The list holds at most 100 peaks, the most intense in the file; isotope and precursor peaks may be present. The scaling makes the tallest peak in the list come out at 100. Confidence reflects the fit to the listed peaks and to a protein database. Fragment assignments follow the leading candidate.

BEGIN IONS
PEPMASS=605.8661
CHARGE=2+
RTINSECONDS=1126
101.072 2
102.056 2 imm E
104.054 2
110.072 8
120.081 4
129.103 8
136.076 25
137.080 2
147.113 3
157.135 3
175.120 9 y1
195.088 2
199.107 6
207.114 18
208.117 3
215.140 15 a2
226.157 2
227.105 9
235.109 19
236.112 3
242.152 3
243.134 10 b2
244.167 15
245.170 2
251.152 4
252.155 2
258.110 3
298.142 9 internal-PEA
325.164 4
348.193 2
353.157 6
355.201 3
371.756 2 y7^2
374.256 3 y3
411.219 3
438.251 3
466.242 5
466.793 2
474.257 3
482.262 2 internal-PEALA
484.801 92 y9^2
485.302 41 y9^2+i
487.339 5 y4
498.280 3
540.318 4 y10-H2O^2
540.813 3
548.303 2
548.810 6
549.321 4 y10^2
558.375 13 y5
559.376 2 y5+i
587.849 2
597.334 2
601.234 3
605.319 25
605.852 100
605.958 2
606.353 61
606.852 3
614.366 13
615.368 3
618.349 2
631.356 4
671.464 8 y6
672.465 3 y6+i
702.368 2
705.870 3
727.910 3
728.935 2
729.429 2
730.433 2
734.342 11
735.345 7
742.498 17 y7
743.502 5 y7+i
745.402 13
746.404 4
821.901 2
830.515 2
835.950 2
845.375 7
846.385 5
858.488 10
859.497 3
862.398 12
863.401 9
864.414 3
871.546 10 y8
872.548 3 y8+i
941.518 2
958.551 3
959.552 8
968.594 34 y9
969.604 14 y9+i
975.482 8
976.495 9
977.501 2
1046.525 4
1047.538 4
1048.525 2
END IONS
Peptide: LEPEALALAKR
Match confidence: 99%
Other possibilities: none found
Mods: none; Molecular formula: C54H95N15O16; Theoretical neutral mass: 1209.7081 Da; Matched intensity: 35%; Protein match: DGC (DEACI_1462, A0A8S0WYJ3); Observed mass: 1209.718 Da; Order not fixed by the main ion series: A9-K10
Likely co-fragmented peptide: YAIQEMTEPK (2+), giving 147.113 y1, 235.109 b2, 244.167 y2, 348.193 b3, 474.257 y4, 734.342 y6, 862.398 y7, 975.482 y8, 1046.525 y9

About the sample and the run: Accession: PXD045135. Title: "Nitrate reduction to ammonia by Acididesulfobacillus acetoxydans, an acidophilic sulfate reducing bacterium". Taxonomy: Acididesulfobacillus acetoxydans. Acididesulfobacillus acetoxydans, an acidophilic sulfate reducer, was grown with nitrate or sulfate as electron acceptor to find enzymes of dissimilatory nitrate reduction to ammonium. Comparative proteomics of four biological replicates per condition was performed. Experimental condition: strain: DSM 29876; material: cells; medium: anoxic basal medium with glycerol and yeast extract; time: mid-exponential phase; treatment: sulfate as electron acceptor (20 mM sulfate). Proteins were digested with trypsin. Spectra were acquired by HCD fragmentation; the instrument was Orbitrap Exploris 480.